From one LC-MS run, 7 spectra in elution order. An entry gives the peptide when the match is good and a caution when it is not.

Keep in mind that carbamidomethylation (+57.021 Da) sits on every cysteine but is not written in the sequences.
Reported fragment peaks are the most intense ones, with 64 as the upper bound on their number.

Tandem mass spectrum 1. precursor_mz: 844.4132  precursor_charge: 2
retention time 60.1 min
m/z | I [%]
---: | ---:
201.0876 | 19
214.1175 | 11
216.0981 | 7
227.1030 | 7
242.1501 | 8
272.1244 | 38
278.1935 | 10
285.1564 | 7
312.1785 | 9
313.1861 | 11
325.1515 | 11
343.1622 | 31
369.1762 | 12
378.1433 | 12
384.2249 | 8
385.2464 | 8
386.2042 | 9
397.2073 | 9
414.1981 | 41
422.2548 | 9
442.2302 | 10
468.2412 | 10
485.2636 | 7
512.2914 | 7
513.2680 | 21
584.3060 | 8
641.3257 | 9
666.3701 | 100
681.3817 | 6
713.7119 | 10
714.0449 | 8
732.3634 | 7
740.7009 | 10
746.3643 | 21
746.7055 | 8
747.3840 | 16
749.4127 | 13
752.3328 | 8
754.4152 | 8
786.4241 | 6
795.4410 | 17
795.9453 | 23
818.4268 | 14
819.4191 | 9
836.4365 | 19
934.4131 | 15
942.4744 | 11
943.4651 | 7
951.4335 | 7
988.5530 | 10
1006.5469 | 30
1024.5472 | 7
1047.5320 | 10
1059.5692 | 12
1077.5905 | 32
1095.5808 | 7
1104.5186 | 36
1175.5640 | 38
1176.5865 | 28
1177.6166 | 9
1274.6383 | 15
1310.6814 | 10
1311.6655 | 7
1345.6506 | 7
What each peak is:
y2 312.1785
y4 512.2914
y6 666.3701
y8 934.4131
y10 1104.5186
y11 1175.5640
y12 1274.6383
y13 1345.6506
b2 201.0876
b3 272.1244
b4 343.1622
b5 414.1981
b6 513.2680
b7 584.3060
b8 641.3257
b9 754.4152
y7-H3PO4 749.4127
y8-H3PO4 836.4365
y10-H3PO4 1006.5469
y11-H3PO4 1077.5905
b4-H2O 325.1515
a5 386.2042
internal-AAA 214.1175
internal-AAV 242.1501
internal-AAAV 313.1861
Peptide call: AEAAAVAGLST(ph)PGSLHR
Estimated confidence: probable, 95%
Competing matches: none close
Modified residues: phosphorylation on T11 | Precursor mass error: +1.7 ppm

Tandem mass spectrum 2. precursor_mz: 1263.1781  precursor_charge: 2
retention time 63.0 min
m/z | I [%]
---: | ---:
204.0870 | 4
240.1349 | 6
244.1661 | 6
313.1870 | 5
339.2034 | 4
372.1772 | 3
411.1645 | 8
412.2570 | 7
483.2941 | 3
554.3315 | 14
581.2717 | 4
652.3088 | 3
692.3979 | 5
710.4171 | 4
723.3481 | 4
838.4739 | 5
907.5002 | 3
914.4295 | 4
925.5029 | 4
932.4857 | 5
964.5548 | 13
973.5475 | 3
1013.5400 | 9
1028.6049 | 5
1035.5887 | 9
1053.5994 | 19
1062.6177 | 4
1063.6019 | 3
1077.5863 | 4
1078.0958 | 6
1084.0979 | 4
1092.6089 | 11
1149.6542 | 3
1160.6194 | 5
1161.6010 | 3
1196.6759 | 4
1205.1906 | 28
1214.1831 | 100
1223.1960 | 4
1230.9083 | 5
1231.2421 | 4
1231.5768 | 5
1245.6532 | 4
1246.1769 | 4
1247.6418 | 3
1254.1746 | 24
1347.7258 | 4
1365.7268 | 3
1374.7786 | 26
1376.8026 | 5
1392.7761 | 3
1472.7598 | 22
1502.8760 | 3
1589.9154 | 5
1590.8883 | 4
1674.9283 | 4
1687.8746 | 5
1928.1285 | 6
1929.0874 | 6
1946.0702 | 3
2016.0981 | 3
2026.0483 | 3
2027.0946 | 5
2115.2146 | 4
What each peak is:
y2 244.1661
y3 411.1645
y5 581.2717
y6 652.3088
y7 723.3481
y11 1160.6194
y12 1247.6418
y14 1472.7598
y16 1687.8746
y19 2026.0483
y19²⁺ 1013.5400
y20²⁺ 1077.5863
b3 372.1772
b6 710.4171
b7 838.4739
b8 925.5029
b9 1053.5994
b12 1365.7268
b15 1674.9283
b19 2016.0981
b20 2115.2146
y3-H3PO4 313.1870
y4-H3PO4 412.2570
y5-H3PO4 483.2941
y6-H3PO4 554.3315
y11-H3PO4 1062.6177
y12-H3PO4 1149.6542
y14-H3PO4 1374.7786
y15-H3PO4 1502.8760
y16-H3PO4 1589.9154
y19-H3PO4 1928.1285
y19-H3PO4²⁺ 964.5548
y20-H3PO4²⁺ 1028.6049
b6-H2O 692.3979
b8-H2O 907.5002
b9-H2O 1035.5887
b12-H2O 1347.7258
b21-H3PO4²⁺ 1092.6089
p-H3PO4²⁺ 1214.1831
p-H2O²⁺ 1254.1746
internal-PIQ 339.2034
y20²⁺ iso1 1078.0958
Peptide call: ELEKPIQSKPQSPVIQAAAVS(ph)PK
Estimated confidence: secure, 99%
Competing matches: none close
Modified residues: phosphorylation on S21 | Precursor mass error: +4.5 ppm

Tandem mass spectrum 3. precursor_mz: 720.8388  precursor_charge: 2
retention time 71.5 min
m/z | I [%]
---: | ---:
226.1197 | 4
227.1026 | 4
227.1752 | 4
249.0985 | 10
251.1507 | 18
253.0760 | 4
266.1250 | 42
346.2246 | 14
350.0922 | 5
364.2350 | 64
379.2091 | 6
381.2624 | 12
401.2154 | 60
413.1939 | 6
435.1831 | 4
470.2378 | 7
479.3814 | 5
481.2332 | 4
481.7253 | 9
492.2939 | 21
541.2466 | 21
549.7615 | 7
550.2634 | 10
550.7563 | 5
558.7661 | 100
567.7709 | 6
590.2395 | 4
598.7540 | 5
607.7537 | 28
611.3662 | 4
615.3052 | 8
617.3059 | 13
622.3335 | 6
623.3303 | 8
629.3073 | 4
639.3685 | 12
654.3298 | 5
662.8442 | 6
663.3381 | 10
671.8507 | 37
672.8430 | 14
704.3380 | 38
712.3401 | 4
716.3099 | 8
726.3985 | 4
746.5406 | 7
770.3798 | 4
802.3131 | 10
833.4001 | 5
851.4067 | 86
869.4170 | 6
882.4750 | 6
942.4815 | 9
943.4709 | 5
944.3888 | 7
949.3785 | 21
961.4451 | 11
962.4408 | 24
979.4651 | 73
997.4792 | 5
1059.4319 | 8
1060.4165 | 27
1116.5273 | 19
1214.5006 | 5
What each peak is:
y3 401.2154
y6 802.3131
y7 949.3785
y9 1214.5006
y9²⁺ 607.7537
b2 227.1752
b3 364.2350
b4 492.2939
b5 639.3685
b6 726.3985
y4-H3PO4 470.2378
y5-H3PO4 617.3059
y6-H3PO4 704.3380
y7-H3PO4 851.4067
y8-H3PO4 979.4651
y8-H2O 1059.4319
y8-NH3 1060.4165
y9-H3PO4 1116.5273
y9-H3PO4²⁺ 558.7661
y9-H2O²⁺ 598.7540
y10-H3PO4²⁺ 615.3052
b3-H2O 346.2246
b5-NH3 622.3335
b8-H3PO4 942.4815
a5 611.3662
p-H3PO4²⁺ 671.8507
internal-PE 227.1026
internal-LH 251.1507
internal-HQ 266.1250
internal-LHQ 379.2091
internal-HQF 413.1939
Peptide call: LLHQFSFS(ph)PER
Estimated confidence: secure, 99%
Competing matches: none close
Modified residues: phosphorylation on S8 | Precursor mass error: +2.2 ppm

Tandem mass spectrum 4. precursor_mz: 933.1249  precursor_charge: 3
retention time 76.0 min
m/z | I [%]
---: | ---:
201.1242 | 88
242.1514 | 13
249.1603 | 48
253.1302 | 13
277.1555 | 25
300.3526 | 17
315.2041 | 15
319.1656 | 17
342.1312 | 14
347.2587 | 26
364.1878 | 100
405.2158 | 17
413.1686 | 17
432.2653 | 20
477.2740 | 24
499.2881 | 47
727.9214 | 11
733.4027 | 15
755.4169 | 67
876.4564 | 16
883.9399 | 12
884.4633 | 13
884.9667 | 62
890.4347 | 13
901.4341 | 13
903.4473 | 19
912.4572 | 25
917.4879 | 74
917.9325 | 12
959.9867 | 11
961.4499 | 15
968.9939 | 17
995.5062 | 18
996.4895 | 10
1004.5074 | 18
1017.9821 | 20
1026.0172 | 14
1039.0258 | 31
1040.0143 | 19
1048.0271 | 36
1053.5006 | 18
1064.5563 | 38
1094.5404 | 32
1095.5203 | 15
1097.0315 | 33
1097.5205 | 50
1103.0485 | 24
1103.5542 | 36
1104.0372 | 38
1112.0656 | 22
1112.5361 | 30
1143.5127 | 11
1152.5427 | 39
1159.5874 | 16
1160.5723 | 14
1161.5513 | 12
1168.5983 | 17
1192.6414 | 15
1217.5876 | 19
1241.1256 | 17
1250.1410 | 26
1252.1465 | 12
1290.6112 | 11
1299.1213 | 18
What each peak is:
y3 315.2041
y5 499.2881
y7 733.4027
y9 917.4879
y10 1064.5563
y11 1192.6414
y17²⁺ 917.9325
y18²⁺ 961.4499
y19²⁺ 1017.9821
y20²⁺ 1053.5006
y21²⁺ 1097.0315
y23²⁺ 1217.5876
y24²⁺ 1299.1213
b2 201.1242
b3 364.1878
b4 477.2740
b24²⁺ 1290.6112
y18-H3PO4²⁺ 912.4572
y19-H3PO4²⁺ 968.9939
y20-H3PO4²⁺ 1004.5074
y21-H3PO4²⁺ 1048.0271
y22-H3PO4²⁺ 1112.0656
y22-NH3²⁺ 1152.5427
y23-H3PO4²⁺ 1168.5983
y24-H3PO4²⁺ 1250.1410
internal-LQ 242.1514
internal-YL-CO 249.1603
internal-YL 277.1555
internal-YLQ 405.2158
Peptide call: TVYLQSALSSSTS(ph)AEKFPSPHPSPAK
Estimated confidence: outside chance, 30%
Competing matches: TVYLQSALSS(ph)STSAEKFPSPHPSPAK, outside chance, 20%; TVYLQSALSSS(ph)TSAEKFPSPHPSPAK, outside chance, 20%; TVYLQSALS(ph)SSTSAEKFPSPHPSPAK, outside chance, 15%; other, outside chance, 15%

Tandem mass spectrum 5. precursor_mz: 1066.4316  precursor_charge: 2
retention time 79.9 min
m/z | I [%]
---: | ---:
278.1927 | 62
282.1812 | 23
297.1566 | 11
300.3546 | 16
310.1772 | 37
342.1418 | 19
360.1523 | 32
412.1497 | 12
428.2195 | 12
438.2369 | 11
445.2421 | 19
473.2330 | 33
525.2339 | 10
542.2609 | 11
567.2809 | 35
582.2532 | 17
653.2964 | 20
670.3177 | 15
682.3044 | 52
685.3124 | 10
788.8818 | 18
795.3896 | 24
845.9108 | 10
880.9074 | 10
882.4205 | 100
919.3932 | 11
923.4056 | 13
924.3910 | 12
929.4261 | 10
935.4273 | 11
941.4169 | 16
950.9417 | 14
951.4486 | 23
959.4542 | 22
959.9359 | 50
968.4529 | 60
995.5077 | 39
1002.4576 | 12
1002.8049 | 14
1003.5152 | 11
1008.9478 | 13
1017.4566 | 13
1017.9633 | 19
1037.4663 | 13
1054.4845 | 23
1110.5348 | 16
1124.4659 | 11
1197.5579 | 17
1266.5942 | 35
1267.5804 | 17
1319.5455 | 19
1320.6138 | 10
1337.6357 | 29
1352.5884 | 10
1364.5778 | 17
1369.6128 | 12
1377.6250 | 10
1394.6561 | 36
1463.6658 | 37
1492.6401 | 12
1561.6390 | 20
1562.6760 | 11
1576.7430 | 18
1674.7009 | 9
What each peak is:
y2 310.1772
y3 438.2369
y4 567.2809
y5 682.3044
y6 795.3896
y7 882.4205
y8 995.5077
y9 1110.5348
y10 1197.5579
y11 1364.5778
y13 1492.6401
b4 360.1523
b5 473.2330
y11-H3PO4 1266.5942
y12-H3PO4 1337.6357
y13-H3PO4 1394.6561
y14-H3PO4 1561.6390
b4-H2O 342.1418
b6-H3PO4 542.2609
b8-H3PO4 670.3177
b14-H3PO4 1352.5884
a5 445.2421
p-H3PO4²⁺ 1017.4566
p-H3PO4²⁺ iso1 1017.9633
Peptide call: TGSNIS(ph)GAS(ph)SDISLDEQYK
Estimated confidence: probable, 95%
Competing matches: none close
Modified residues: phosphorylation on S6 and phosphorylation on S9 | Precursor mass error: +4.3 ppm

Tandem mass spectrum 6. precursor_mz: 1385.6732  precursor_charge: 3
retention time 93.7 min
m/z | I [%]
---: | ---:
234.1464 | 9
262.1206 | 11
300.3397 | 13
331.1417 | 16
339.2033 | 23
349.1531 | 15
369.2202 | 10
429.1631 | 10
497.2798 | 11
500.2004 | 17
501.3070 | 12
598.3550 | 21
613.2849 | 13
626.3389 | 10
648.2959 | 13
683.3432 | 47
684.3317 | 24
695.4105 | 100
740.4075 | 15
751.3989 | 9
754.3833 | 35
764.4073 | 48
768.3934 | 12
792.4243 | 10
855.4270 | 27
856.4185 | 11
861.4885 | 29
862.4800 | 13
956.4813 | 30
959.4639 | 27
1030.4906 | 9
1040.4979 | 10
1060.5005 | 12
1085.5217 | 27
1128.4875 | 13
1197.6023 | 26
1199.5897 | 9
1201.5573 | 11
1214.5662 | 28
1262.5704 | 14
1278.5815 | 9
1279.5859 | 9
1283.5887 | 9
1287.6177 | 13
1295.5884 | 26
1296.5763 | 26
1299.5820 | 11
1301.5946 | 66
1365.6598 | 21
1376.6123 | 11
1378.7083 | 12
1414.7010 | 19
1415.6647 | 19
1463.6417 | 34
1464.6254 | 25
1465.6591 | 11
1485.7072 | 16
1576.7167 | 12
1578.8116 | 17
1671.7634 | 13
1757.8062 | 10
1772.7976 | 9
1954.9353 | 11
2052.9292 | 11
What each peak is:
y2 234.1464
y5 501.3070
y6 598.3550
y7 695.4105
y9 959.4639
y10 1060.5005
y12 1262.5704
y13 1376.6123
y14 1463.6417
y15 1576.7167
b6 626.3389
b13 1378.7083
b15 1578.8116
y7-H2O²⁺ 339.2033
y9-H3PO4 861.4885
y14-H3PO4 1365.6598
y14-H3PO4²⁺ 683.3432
Peptide call: VTPLQSPIDKPSDSLSIGNGDNSQQISNSDTPS(ph)PPPGLSK
Estimated confidence: probable, 90%
Competing matches: none close
Modified residues: phosphorylation on S33 | Precursor mass error: +6.9 ppm

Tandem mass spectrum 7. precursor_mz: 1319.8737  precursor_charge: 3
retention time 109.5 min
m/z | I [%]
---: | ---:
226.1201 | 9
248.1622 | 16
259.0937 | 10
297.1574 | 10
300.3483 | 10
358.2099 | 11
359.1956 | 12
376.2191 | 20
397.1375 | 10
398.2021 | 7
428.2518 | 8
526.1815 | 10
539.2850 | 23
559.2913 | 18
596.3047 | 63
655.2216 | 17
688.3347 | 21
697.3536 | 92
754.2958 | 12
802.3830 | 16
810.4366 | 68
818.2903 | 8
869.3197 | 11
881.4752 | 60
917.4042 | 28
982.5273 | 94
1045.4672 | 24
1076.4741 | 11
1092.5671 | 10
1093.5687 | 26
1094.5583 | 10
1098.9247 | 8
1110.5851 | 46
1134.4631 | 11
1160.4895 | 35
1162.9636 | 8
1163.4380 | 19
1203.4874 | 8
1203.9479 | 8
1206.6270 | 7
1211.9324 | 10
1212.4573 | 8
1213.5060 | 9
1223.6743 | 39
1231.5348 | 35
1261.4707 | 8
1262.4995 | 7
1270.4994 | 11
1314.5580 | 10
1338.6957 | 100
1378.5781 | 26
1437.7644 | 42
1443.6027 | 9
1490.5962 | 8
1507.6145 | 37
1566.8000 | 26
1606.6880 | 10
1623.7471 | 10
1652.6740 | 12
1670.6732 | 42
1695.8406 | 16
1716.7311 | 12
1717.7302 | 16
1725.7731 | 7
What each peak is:
y2 248.1622
y3 376.2191
y4 539.2850
y5 596.3047
y6 697.3536
y7 810.4366
y8 881.4752
y9 982.5273
y10 1110.5851
y11 1223.6743
y12 1338.6957
y13 1437.7644
y14 1566.8000
y15 1695.8406
b4 428.2518
b5 559.2913
b6 688.3347
b7 802.3830
b8 917.4042
b9 1045.4672
b10 1160.4895
b11 1231.5348
b12 1378.5781
b13 1507.6145
b13²⁺ 754.2958
b14 1670.6732
y3-H2O 358.2099
y3-NH3 359.1956
y10-H2O 1092.5671
y10-NH3 1093.5687
y11-NH3 1206.6270
b3-H2O 297.1574
b11-H2O 1213.5060
b13-CH4SO 1443.6027
b13-NH3 1490.5962
b14-H2O 1652.6740
b20-H3PO4²⁺ 1211.9324
b21-H3PO4²⁺ 1261.4707
internal-EE 259.0937
Peptide call: KGELMENDQDAM(ox)EYS(ph)S(ph)EEEEVDLQTALTGYQTK
Estimated confidence: probable, 85%
Competing matches: KGELMENDQDAM(ox)EY(ph)SS(ph)EEEEVDLQTALTGYQTK, outside chance, 10%; KGELMENDQDAM(ox)EY(ph)S(ph)SEEEEVDLQTALTGYQTK, outside chance, 5%
Modified residues: oxidation on M12, phosphorylation on S15 and phosphorylation on S16 | Precursor mass error: +5.3 ppm

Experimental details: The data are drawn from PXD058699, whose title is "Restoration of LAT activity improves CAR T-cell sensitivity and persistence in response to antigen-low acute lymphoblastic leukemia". The analysed material came from Homo sapiens. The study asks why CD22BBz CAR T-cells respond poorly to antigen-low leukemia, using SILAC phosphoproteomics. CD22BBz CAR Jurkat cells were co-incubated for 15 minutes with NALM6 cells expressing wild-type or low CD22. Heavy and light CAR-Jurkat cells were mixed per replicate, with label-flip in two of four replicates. Experimental condition: strain: Jurkat (CD22BBz CAR clone) co-incubated with NALM6; material: cells; time: 15 min co-incubation; extract: phosphopeptides (TiO2 and Fe-NTA enrichment); fraction: high pH fraction 11. Protease used: trypsin. The instrument was Q Exactive HF-X, and the fragmentation method was HCD.